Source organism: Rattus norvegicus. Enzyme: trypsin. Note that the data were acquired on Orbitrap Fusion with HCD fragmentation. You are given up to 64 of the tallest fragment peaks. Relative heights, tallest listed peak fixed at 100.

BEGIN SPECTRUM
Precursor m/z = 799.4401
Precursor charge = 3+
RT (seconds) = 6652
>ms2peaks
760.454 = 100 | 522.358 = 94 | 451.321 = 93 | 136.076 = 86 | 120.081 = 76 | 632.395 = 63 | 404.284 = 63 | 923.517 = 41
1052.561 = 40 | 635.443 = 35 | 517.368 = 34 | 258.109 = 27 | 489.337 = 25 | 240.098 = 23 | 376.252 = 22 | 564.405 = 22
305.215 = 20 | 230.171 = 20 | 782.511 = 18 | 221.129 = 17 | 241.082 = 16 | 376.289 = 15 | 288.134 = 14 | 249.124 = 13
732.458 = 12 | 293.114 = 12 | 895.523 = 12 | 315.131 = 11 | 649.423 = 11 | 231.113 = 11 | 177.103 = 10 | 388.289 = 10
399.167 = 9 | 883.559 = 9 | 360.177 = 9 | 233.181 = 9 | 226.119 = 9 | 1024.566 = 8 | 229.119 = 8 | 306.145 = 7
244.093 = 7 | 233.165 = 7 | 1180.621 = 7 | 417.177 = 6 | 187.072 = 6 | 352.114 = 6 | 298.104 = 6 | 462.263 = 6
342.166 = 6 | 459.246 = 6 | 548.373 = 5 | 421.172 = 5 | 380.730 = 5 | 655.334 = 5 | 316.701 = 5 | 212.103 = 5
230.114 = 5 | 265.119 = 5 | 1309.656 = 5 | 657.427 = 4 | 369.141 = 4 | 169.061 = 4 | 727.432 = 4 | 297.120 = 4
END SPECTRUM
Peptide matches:
#1 (tmtpro)-VLDQYEQEGFTFLAK(tmtpro)	secure
Formula: C99[13C]14H172N20[15N]4O32 | Monoisotopic mass: 2395.2921 Da | Error: +2.7 ppm | Explained intensity: 80% | Taxon: Rattus norvegicus | Neutral mass: 2395.298 Da
Annotation: imm(F) (120.081); imm(Y) (136.076); internal-EG-H2O (169.061); internal-EG (187.072); internal-FT-CO (221.129); internal-LD (229.119); internal-EQ-CO (230.114); internal-FT-H2O (231.113); internal-EQ-H2O (240.098); internal-DQ (244.093); internal-FT (249.124); internal-EQ (258.109); internal-YE-CO (265.119); internal-GFT-H2O (288.134); internal-YE (293.114); internal-QEG-H2O (297.120); cleaved tag (305.215); internal-GFT (306.145); internal-QEG (315.131); a1 (376.289); b1 (404.284); internal-QYE (421.172); y1 (451.321); b2 (517.368); y2 (522.358); b3 (632.395); y3 (635.443); a4 (732.458); b4 (760.454); y4 (782.511); y5 (883.559); a5 (895.523); b5 (923.517); a6 (1024.566); b6 (1052.561); b7 (1180.621); b8 (1309.656)